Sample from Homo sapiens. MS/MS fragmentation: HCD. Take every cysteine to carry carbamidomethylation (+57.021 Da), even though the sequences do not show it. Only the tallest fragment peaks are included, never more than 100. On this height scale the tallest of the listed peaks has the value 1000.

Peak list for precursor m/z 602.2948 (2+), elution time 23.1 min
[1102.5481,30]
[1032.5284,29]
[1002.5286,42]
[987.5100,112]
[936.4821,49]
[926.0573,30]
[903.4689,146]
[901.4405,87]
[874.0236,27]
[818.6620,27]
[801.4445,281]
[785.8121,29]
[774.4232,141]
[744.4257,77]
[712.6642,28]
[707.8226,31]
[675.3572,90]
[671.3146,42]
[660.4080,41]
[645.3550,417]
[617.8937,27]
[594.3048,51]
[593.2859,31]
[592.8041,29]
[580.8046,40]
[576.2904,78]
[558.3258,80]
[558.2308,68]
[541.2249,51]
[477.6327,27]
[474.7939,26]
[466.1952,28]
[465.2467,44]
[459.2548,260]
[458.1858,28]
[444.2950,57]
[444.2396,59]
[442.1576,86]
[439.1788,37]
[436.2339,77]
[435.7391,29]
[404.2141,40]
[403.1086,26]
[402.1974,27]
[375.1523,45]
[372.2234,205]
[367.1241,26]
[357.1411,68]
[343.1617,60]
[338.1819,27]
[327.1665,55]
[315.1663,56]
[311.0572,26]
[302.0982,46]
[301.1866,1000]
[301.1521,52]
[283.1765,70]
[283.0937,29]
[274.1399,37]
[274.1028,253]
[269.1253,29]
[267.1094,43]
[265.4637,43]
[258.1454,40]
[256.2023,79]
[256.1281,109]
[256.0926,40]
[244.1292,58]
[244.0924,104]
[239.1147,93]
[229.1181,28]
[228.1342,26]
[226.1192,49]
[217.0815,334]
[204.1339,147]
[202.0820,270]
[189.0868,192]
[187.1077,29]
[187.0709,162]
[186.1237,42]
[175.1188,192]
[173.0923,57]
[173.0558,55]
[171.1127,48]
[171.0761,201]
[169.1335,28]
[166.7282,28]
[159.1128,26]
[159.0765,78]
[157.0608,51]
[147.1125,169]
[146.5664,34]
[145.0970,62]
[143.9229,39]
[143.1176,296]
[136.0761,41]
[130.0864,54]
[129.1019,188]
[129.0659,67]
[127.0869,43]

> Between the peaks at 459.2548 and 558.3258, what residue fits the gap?
The gap equals 99.0710 and corresponds to valine (V), which has a residue mass of 99.0684.

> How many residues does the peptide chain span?
Peptide length = 13 residues.

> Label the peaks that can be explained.
y1 at 147.1125, y2 at 204.1339, y3 at 301.1866, y4 at 372.2234, y5 at 459.2548, y6 at 558.3258, y7 at 645.3550, y8 at 744.4257, y9 at 801.4445, y11 at 987.5100, b2 at 217.0815, b3 at 274.1028, y1-H2O at 129.1019, y1-NH3 at 130.0864, y2-H2O at 186.1237, y2-NH3 at 187.1077, y3-H2O at 283.1765, b3-H2O at 256.0926, b5-H2O at 442.1576, b6-H2O at 541.2249, a2 at 189.0868, precursor-H2O²⁺ at 593.2859, int(SA) at 159.0765, int(DG) at 173.0558, int(GE) at 187.0709, int(APG) at 226.1192, int(GEG) at 244.0924, int(GVS) at 244.1292, int(SAP) at 256.1281, int(VSA) at 258.1454, int(SVS) at 274.1399, int(DGE) at 302.0982, int(GEGV) at 343.1617

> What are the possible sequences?
TDGEGVSVSAPGK
How sure: very strong, 99%
Also possible: n/a